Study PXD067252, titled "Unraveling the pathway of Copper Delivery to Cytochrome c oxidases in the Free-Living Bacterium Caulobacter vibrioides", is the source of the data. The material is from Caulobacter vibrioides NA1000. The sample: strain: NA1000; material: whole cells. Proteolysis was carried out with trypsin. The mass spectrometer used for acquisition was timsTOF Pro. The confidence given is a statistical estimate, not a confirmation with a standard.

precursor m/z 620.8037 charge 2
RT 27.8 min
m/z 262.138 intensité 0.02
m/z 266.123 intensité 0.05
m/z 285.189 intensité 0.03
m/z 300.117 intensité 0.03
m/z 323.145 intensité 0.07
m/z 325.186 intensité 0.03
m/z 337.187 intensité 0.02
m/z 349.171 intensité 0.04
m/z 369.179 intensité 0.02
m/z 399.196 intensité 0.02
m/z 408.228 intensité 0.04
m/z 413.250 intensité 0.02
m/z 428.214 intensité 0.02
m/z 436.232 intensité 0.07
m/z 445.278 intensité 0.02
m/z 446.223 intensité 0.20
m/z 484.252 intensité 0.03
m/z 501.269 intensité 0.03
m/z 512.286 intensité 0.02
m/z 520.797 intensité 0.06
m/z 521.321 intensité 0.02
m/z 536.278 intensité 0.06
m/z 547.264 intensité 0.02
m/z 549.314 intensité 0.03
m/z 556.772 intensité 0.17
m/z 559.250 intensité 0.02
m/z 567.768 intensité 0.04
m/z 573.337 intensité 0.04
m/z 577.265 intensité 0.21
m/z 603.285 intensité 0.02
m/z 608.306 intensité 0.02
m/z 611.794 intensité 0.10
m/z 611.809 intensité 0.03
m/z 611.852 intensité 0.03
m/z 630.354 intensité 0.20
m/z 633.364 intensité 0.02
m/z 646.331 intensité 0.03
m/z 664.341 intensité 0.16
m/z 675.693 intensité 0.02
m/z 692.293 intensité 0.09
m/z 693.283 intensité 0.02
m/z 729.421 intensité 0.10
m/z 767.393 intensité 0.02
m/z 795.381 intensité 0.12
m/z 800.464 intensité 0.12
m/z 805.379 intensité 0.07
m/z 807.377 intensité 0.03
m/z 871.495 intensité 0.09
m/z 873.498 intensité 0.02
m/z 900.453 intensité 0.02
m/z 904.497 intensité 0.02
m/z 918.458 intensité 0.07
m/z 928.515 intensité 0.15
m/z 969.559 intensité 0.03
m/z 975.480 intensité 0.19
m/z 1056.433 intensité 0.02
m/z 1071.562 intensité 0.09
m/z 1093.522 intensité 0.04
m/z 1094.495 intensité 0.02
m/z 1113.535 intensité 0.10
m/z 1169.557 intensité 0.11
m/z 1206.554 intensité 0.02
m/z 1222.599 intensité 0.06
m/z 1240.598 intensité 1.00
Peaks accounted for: y2 +DK (262.138) | y3 +S (349.171) | y4 +P (446.223) | y5 +M (577.265) | y6 +D (692.293) | y7 +L (805.379) | y8 +L (918.458) | y9 +G (975.480) | y10²⁺ +H (556.772) | y11 +G (1169.557) | b3 +AGH (266.123) | b4 +G (323.145) | b5 +L (436.232) | b6 +L (549.314) | b7 +D (664.341) | b8 +M (795.381) | b11 +PSD (1094.495) | y4-H2O (428.214) | y5-H2O (559.250) | y8-H2O (900.453) | b7-H2O (646.331) | a6 (521.321) | precursor-H2O²⁺ (611.794) | precursor (1240.598) | int(PSD) (300.117)
Leading candidate: AGHGLLDMPSDK 99%
Modified residues: none
Calculated monoisotopic mass: 1239.5918 Da
Error: +0.9 ppm
Intensity explained: 62%
Backbone bonds with an ion: 11 of 11
From protein: Peptidase, M16 family (CCNA_02721, A0A0H3CCX1)
Residues: 587-598
Order taken from the database: none
Further peaks fit a co-eluting peptide: GAAIGAAVGGAAGAVK [z=2] - y5 (445.278) | y7 (573.337) | y8 (630.354) | y9 (729.421) | y10 (800.464) | y11 (871.495) | y12 (928.515)